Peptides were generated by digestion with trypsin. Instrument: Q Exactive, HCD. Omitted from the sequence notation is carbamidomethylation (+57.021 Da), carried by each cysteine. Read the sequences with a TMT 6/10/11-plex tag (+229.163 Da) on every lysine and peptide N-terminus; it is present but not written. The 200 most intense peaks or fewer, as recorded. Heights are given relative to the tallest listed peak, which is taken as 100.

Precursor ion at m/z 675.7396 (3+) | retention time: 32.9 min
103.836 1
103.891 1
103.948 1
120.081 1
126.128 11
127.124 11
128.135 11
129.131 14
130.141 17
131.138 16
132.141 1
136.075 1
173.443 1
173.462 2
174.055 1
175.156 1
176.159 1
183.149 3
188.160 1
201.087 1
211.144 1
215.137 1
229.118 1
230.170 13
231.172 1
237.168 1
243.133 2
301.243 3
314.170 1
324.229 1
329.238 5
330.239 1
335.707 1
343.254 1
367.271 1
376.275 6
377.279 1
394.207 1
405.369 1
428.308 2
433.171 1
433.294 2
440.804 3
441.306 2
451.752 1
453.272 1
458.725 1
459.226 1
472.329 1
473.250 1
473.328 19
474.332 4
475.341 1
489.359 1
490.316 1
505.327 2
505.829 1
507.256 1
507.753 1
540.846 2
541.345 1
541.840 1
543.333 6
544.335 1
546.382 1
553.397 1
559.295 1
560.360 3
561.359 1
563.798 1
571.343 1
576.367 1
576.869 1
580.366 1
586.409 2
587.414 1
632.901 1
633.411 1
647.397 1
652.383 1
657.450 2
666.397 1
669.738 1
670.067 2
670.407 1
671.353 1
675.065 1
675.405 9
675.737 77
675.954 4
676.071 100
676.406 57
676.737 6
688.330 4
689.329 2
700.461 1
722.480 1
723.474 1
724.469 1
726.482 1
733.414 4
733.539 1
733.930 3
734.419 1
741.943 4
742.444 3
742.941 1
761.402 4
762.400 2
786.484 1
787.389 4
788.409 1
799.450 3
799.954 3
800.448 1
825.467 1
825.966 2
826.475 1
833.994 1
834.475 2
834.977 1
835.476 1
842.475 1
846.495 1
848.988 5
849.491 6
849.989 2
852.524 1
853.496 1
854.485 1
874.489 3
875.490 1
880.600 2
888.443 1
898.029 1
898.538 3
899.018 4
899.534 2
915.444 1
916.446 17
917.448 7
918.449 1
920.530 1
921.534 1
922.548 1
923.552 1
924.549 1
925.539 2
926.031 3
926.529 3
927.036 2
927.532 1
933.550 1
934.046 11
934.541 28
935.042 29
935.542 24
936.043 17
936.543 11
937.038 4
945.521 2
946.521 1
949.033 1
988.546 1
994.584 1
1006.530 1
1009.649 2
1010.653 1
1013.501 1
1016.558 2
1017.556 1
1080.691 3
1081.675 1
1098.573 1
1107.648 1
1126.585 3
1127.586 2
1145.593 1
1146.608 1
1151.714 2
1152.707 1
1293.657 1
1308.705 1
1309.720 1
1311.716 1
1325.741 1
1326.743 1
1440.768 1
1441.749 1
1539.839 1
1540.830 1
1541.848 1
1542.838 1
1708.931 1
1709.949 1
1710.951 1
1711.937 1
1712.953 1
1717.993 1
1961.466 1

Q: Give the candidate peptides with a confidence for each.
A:
1. VVDW[Dioxidation]LAAEFKK (0.90)

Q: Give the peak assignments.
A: 376.275 y1, 733.539 y2, 367.271 y2^2+, 880.600 y3, 440.804 y3^2+, 1009.649 y4, 505.327 y4^2+, 1080.691 y5, 540.846 y5^2+, 1151.714 y6, 576.367 y6^2+, 632.901 y7^2+, 741.943 y8^2+, 799.450 y9^2+, 848.988 y10^2+, 329.238 b1, 428.308 b2, 543.333 b3, 761.402 b4, 874.489 b5, 945.521 b6, 1016.558 b7, 1145.593 b8, 825.467 b10^2+, 733.414 y8-NH3^2+, 301.243 a1, 846.495 a5, 669.738 precursor-H2O^3+, 670.067 precursor-NH3^3+, 675.737 precursor^3+, 433.171 internal VDW[Dioxidation], 120.081 immonium F, 230.170 intact tag, 126.128 tag reporter, 127.124 tag reporter, 128.135 tag reporter, 129.131 tag reporter, 130.141 tag reporter, 131.138 tag reporter, 132.141 tag reporter isotope, 231.172 intact tag isotope, 330.239 b1 isotope, 377.279 y1 isotope, 441.306 y3^2+ isotope, 505.829 y4^2+ isotope, 541.345 y5^2+ isotope, 544.335 b3 isotope, 576.869 y6^2+ isotope, 670.407 precursor-NH3^3+ isotope, 676.071 precursor^3+ isotope, 676.406 precursor^3+ 2nd isotope, 676.737 precursor^3+ 3rd isotope, 742.444 y8^2+ isotope, 742.941 y8^2+ 2nd isotope, 762.400 b4 isotope, 799.954 y9^2+ isotope, 825.966 b10^2+ isotope, 826.475 b10^2+ 2nd isotope, 849.491 y10^2+ isotope, 849.989 y10^2+ 2nd isotope, 875.490 b5 isotope, 946.521 b6 isotope, 1010.653 y4 isotope, 1017.556 b7 isotope

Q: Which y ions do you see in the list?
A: y1, y2, y3, y4, y5, y6, y7, y8, y9 and y10.

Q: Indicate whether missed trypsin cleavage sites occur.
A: 1, on the C-terminal side of K10.